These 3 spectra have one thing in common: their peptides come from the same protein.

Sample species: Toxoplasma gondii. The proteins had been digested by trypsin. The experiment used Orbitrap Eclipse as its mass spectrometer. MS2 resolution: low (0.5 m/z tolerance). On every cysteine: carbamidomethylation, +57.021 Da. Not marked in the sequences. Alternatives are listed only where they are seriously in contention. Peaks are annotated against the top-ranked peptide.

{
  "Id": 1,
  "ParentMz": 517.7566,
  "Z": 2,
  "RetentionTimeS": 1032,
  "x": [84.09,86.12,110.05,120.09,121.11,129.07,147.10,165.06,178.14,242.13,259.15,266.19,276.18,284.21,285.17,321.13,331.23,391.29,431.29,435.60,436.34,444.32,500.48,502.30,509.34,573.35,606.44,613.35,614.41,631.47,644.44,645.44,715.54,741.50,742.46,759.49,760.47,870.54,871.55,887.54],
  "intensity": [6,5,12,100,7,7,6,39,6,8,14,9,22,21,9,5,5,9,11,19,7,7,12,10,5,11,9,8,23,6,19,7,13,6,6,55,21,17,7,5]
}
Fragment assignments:
m/z 147.10: y(1)
m/z 284.21: y(2)
m/z 431.29: y(3)
m/z 502.30: y(4)
m/z 573.35: y(5)
m/z 644.44: y(6)
m/z 759.49: y(7)
m/z 887.54: y(8)
m/z 276.18: b(2)
m/z 391.29: b(3)
m/z 129.07: y(1)-H2O
m/z 266.19: y(2)-H2O
m/z 741.50: y(7)-H2O
m/z 742.46: y(7)-NH3
m/z 259.15: b(2)-NH3
m/z 870.54: y(8)-NH3 or b(8)-H2O
m/z 110.05: H immonium
m/z 645.44: y(6) 13C
m/z 760.47: y(7) 13C
Top hit: FQDAAAFHK
Reliability: confident, 99%

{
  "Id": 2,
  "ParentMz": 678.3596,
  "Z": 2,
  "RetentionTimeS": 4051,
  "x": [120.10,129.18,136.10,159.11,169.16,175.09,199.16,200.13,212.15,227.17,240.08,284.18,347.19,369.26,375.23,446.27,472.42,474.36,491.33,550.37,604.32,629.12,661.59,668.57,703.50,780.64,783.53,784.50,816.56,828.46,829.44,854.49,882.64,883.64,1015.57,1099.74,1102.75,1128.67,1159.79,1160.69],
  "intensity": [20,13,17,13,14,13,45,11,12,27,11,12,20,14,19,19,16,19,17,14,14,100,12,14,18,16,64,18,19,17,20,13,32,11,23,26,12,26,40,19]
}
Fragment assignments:
m/z 175.09: y(1)
m/z 783.53: y(6)
m/z 882.64: y(7)
m/z 1102.75: y(9)
m/z 1159.79: y(10)
m/z 629.12: y(11)++
m/z 474.36: b(5)
m/z 169.16: a(2)
m/z 446.27: a(5)
m/z 120.10: F immonium
m/z 136.10: Y immonium
m/z 784.50: y(6) 13C
m/z 883.64: y(7) 13C
m/z 1160.69: y(10) 13C
Top hit: VPGGYVGFIQYR
Reliability: confident, 99%

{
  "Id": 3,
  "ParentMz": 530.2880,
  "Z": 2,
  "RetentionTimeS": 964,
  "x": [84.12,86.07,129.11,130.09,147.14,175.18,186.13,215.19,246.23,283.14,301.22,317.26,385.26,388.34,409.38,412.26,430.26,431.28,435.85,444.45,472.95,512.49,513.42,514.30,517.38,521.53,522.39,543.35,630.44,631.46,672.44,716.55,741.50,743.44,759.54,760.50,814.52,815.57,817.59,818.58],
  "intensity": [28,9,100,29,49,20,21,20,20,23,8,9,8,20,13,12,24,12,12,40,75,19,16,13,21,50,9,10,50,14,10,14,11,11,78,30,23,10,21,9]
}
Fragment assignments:
m/z 147.14: y(1)
m/z 246.23: y(2)
m/z 317.26: y(3)
m/z 388.34: y(4)
m/z 517.38: y(5)
m/z 630.44: y(6)
m/z 759.54: y(7)
m/z 444.45: y(8)++
m/z 472.95: y(9)++
m/z 301.22: b(3)
m/z 430.26: b(4)
m/z 543.35: b(5)
m/z 672.44: b(6)
m/z 743.44: b(7)
m/z 814.52: b(8)
m/z 129.11: y(1)-H2O
m/z 741.50: y(7)-H2O
m/z 283.14: b(3)-H2O
m/z 412.26: b(4)-H2O
m/z 521.53: precursor-H2O++
m/z 86.07: L/I immonium
m/z 631.46: y(6) 13C
m/z 760.50: y(7) 13C
m/z 815.57: b(8) 13C
Top hit: DGKEIEAAVK
Reliability: confident, 99%

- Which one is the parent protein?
  Prohibitin family protein, putative (TGME49_221850, S8F805).

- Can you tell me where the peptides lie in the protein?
  VPGGYVGFIQYR (52-63), DGKEIEAAVK (107-116), FQDAAAFHK (180-188).

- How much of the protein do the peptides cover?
  15% (31 of 210 residues).